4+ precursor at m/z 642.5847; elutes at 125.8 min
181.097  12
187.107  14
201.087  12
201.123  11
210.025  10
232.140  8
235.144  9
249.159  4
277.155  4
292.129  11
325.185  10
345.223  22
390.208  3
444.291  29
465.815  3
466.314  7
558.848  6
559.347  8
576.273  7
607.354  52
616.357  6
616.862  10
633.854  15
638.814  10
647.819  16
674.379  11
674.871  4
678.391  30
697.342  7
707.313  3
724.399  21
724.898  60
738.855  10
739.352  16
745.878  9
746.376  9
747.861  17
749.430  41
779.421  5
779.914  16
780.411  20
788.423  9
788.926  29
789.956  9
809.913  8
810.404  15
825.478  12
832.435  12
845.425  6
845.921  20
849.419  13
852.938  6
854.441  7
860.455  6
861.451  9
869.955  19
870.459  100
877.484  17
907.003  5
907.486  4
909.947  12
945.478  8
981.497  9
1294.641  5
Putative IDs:
1. AEPDMAHQRFPLTPVQAAYVLGR | fairly confident, 90%
Modified residues: none | Calculated mass: 2566.3115 Da | Matched intensity: 34% | Cleavages seen: 10 of 22 | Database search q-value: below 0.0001 | Protein's organism: Pseudomonas aeruginosa | Neutral mass: 2566.310 Da
Matched peaks: 232.140 (y2+), 345.223 (y3+), 444.291 (y4+), 607.354 (y5+), 678.391 (y6+), 749.430 (y7+), 877.484 (y8+), 201.087 (b2+), 697.342 (b12++), 747.861 (b13++), 845.921 (b15++), 909.947 (b16++), 860.455 (y8-NH3+), 738.855 (b13-H2O++), 739.352 (b13-NH3++), 325.185 (PVQ internal)

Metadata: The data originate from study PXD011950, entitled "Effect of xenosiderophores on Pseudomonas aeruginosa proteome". Species: Pseudomonas aeruginosa PAO1. Experimental condition: strain: PAO1; material: cell lysate; medium: iron-starvation medium. Digestion: trypsin. The data come from Q Exactive.